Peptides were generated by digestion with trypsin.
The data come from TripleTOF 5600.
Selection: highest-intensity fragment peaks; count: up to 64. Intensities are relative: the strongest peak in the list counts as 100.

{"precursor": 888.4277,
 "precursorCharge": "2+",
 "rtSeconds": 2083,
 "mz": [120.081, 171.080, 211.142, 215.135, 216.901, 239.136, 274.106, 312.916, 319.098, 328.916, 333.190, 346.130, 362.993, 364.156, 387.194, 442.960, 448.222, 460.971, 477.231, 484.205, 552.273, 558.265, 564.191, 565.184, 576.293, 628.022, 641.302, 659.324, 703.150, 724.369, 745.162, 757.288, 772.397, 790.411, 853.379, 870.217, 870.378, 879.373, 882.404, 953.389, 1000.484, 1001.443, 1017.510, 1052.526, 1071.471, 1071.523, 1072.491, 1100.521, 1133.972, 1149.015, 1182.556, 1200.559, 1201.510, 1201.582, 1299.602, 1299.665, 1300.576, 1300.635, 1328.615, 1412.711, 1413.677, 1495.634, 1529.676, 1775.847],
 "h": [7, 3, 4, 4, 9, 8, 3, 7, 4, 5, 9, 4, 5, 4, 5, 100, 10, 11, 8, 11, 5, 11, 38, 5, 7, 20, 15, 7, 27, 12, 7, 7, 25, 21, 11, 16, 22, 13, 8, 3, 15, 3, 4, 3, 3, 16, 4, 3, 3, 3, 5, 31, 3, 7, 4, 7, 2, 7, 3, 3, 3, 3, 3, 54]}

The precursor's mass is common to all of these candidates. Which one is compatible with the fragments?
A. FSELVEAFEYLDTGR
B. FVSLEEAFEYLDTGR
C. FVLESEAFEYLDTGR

Pick A, FSELVEAFEYLDTGR.

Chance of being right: 99%
Annotated peaks: Imm-F 120.081, DTG internal 274.106, y3 333.190, b3 364.156, y4 448.222, b4 477.231, b5 576.293, y11-H2O(2+) 641.302, y6 724.369, y8 1000.484, y9 1071.523, y10-H2O 1182.556, y10 1200.559, y11 1299.602, b11 1328.615, y12 1412.711, prec 1775.847